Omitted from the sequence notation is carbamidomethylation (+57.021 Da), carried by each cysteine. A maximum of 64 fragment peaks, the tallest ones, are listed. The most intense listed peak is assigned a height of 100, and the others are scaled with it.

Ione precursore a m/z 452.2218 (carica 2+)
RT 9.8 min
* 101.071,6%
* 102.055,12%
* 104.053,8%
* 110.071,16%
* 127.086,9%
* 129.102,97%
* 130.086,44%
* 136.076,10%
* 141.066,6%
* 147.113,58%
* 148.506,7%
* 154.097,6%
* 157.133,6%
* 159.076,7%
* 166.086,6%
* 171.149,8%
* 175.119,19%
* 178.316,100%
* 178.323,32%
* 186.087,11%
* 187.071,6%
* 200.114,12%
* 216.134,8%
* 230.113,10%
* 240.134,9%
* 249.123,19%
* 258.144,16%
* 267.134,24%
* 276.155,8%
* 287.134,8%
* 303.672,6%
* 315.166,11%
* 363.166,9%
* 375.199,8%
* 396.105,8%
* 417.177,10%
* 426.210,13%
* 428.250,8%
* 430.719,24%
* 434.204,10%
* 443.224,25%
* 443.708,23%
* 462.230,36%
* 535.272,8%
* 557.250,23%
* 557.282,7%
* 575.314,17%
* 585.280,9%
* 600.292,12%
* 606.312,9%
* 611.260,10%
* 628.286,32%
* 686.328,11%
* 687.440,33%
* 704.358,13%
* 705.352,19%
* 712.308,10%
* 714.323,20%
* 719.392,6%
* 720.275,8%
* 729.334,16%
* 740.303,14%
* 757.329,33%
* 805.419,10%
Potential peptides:
1. [Carbamyl]-RPEMAEK, fairly confident, 85%
Elemental formula: C36H62N12O13S | Bond coverage: 5 of 6 | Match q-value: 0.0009 | Order taken from the database: P2-E3
Fragment ions: 129.102: y1-H2O, 147.113: y1, 130.086: y1-NH3, 757.329: b6, 628.286: b5, 443.708: prec-NH3 2+, 557.250: b4, 258.144: y2-H2O, 729.334: a6, 740.303: b6-NH3, 426.210: b3, 102.055: imm E, 600.292: a5, 200.114: b1, 611.260: b5-NH3, 276.155: y2, 104.053: imm M

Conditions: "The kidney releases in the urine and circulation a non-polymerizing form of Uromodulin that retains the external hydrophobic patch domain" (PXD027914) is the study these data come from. Conditions of this sample: organism: Homo sapiens; method: Orbitrap Fusion Lumos, trypsin digest, EThcD. The digesting enzyme was trypsin. Fragmentation: HCD.